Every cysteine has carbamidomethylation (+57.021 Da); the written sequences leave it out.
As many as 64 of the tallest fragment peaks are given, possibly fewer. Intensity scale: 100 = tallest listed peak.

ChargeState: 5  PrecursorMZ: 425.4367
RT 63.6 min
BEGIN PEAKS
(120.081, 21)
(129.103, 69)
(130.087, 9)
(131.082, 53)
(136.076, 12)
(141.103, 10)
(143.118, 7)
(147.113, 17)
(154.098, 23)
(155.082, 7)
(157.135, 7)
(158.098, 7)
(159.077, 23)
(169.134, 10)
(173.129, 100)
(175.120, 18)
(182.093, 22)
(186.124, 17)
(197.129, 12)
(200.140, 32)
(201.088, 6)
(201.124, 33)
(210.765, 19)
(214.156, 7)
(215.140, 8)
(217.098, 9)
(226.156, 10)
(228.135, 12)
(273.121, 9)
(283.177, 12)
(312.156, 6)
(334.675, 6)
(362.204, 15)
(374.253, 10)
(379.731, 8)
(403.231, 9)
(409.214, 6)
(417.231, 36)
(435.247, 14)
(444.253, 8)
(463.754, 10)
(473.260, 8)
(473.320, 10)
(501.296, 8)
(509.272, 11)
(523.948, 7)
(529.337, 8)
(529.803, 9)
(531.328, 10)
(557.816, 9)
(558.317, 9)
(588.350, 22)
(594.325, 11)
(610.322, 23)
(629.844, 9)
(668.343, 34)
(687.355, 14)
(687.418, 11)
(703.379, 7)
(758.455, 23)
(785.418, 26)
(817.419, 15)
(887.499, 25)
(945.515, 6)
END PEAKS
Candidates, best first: {"SLAPGKPVDAEIKNGDKVER": "99%"}
Mods: none
Monoisotopic mass: 2122.1382 Da
Precursor error: +4.2 ppm
Matched intensity: 29%
Neutral mass: 2122.147 Da
Stretches of unproven order: S1-L2, A3-K6, P7-V8, G15-D16, V18-E19
Peaks accounted for:
  175.120 y1
  403.231 y3
  531.328 y4
  703.379 y6
  817.419 y7
  409.214 y7^2+
  945.515 y8
  473.260 y8^2+
  529.803 y9^2+
  594.325 y10^2+
  629.844 y11^2+
  687.355 y12^2+
  785.418 y14^2+
  523.948 y14^3+
  201.124 b2
  173.129 a2
  283.177 int. PGK
  312.156 int. PVD

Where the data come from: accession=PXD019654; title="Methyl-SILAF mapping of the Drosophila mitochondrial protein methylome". The sample derives from Drosophila melanogaster. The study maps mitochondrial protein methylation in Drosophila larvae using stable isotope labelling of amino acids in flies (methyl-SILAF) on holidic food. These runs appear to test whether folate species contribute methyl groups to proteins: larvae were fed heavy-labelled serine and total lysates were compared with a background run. Proteins were subjected to digestion with trypsin. Fragmentation used: HCD.